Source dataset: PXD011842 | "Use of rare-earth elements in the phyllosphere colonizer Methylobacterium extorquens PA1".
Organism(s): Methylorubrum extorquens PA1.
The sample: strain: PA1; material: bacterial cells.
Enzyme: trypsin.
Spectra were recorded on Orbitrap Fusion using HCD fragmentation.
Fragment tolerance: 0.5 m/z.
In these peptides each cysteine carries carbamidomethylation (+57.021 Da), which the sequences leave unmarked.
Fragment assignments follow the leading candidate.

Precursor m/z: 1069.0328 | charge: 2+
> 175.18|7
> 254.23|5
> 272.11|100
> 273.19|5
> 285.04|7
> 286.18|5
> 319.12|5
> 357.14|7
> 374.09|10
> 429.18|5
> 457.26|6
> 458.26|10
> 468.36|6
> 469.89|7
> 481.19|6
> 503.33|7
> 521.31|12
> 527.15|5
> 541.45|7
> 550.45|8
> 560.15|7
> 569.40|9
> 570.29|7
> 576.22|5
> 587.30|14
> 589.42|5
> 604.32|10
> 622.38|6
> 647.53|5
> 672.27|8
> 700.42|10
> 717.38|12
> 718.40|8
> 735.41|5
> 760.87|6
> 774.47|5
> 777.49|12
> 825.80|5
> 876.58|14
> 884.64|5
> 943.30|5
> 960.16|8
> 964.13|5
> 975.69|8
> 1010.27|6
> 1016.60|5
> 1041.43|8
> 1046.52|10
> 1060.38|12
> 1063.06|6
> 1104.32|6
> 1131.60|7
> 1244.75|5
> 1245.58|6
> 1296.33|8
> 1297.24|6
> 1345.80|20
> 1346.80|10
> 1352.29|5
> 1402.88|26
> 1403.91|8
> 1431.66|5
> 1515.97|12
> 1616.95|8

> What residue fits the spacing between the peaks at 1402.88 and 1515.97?
A gap of 113.09 fits leucine or isoleucine (L/I), residue mass 113.08.

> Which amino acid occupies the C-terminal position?
Arginine, symbol R.

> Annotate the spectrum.
272.11 y2; 550.45 y4; 777.49 y6; 876.58 y7; 975.69 y8; 1046.52 y9; 1345.80 y12; 1402.88 y13; 1515.97 y14; 1616.95 y15; 374.09 b4; 521.31 b5; 622.38 b6; 735.41 b7; 254.23 y2-H2O; 357.14 b4-NH3; 503.33 b5-H2O; 604.32 b6-H2O; 717.38 b7-H2O; 774.47 b8-H2O; 1244.75 b13-NH3; 1060.38 prec-H2O^2; 1346.80 y12 13C; 1403.91 y13 13C

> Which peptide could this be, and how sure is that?
#1 SDGNFTLGPTTAVVQVYDPR (prob. 0.99)

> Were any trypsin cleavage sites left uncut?
Missed sites: 0.

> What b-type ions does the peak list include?
b4, b5, b6 and b7.